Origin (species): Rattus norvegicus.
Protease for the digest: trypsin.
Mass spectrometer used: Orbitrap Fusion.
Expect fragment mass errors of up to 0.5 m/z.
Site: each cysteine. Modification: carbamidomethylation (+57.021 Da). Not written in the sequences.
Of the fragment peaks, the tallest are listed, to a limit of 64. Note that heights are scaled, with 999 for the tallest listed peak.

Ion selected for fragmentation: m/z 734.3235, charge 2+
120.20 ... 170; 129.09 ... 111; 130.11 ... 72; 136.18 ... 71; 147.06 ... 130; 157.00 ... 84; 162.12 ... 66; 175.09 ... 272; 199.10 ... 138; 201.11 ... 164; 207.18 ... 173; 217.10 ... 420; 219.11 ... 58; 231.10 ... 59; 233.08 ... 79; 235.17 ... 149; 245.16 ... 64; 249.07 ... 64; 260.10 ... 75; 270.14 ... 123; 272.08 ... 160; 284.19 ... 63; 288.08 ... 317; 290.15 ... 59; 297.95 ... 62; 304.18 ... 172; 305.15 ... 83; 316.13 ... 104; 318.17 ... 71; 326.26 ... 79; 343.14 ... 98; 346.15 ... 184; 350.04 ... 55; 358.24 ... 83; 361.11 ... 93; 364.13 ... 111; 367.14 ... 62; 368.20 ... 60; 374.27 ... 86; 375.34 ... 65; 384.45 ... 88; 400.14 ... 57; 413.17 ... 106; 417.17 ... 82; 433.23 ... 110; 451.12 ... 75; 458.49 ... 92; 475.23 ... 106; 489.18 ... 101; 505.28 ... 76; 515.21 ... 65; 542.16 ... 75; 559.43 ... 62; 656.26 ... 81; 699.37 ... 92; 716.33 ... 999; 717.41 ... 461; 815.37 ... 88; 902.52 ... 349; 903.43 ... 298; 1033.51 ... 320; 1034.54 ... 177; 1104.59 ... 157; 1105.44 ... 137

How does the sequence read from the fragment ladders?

The precursor appears at m/z 734.3235 with charge 2+; its neutral mass is 1466.632 Da.

y ladder as read from the C-terminus, with water plus a proton (19.018) as the base:
y1 175.09: +156.07 = R
y2 304.18: +129.09 = E
y3 433.23: +129.05 = E
y? 716.33: +283.10 = perhaps P + W (order unknown)
y? 815.37: +99.04 = V
y? 902.52: +87.15 = S
y? 1033.51: +130.99 = M
y? 1104.59: +71.08 = A
Going from the last y ion to the whole peptide (MH+): 363.05 = a gap that this step does not resolve

b-ion series, N-terminus onward, starting at 1.007 (a proton):
b2 235.17: +234.16 = perhaps A + Y, or F + S, or H + P, or M(+15.99) + S (order unknown)
b3 364.13: +128.96 = E

What the steps support is {234.16}EAMSV{283.10}EER; they leave the rest open.

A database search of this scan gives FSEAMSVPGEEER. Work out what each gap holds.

- FS: calculated 234.100, observed 234.16
- PGE: calculated 283.117, observed 283.10
Its calculated mass is 1466.635 Da, and the precursor gives 1466.632.

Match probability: 0.99
Fragment ions:
716.33 → y6
717.41 → y6 13C
217.10 → b2-H2O
902.52 → y8
1033.51 → y9
175.09 → y1
346.15 → b3-H2O
1034.54 → y9 13C
207.18 → a2
304.18 → y2
1104.59 → y10
235.17 → b2
1105.44 → y10 13C
364.13 → b3
433.23 → y3
699.37 → y6-NH3
815.37 → y7
417.17 → b4-H2O